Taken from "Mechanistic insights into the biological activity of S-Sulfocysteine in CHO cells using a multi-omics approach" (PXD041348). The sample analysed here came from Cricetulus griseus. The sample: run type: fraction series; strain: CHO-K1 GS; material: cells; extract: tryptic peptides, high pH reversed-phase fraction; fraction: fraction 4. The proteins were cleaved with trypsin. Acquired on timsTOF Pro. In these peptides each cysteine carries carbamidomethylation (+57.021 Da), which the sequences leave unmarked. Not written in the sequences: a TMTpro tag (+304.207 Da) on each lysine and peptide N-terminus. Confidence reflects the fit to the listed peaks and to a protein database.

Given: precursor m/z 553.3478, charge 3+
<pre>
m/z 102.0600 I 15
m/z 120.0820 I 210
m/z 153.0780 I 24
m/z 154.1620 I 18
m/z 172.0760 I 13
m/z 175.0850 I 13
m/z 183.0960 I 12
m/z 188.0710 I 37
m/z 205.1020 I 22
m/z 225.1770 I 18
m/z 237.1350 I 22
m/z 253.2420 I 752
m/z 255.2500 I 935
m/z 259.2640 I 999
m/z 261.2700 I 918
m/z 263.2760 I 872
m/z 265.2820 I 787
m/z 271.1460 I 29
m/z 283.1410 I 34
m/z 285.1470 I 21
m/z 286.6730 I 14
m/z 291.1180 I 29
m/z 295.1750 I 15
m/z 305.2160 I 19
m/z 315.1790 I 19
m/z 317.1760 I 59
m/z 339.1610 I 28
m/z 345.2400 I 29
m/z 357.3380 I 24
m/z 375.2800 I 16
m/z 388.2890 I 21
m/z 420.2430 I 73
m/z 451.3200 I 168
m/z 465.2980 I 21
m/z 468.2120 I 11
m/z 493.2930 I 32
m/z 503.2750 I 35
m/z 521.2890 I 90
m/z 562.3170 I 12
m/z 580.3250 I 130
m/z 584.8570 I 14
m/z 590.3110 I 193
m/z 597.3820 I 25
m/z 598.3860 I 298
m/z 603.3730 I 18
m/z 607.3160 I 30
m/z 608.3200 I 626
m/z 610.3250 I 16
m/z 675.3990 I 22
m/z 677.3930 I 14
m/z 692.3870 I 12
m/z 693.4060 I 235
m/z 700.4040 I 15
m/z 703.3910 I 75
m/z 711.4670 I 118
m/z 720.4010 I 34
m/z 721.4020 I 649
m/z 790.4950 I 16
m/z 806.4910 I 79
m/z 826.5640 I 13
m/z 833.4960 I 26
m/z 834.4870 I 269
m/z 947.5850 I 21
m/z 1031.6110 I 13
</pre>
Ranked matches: {"DTSLLILFK": 0.99}
Precursor mass error: -5.8 ppm; Share of listed intensity explained: 35%; Bond coverage: 8 of 8; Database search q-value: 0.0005; Protein: Lupus La protein homolog (Ssb, G3GU92); Organism: Cricetulus griseus; Neutral mass: 1657.022 Da
Fragment matches: 721.4020 -> b4 | 608.3200 -> b3 | 598.3860 -> y2 | 834.4870 -> b5 | 693.4060 -> a4 | 120.0820 -> imm. F | 590.3110 -> b3-H2O | 451.3200 -> y1 | 580.3250 -> a3 | 711.4670 -> y3 | 521.2890 -> b2 | 806.4910 -> a5 | 703.3910 -> b4-H2O | 420.2430 -> b1 | 503.2750 -> b2-H2O | 493.2930 -> a2 | 947.5850 -> b6 | 305.2160 -> whole tag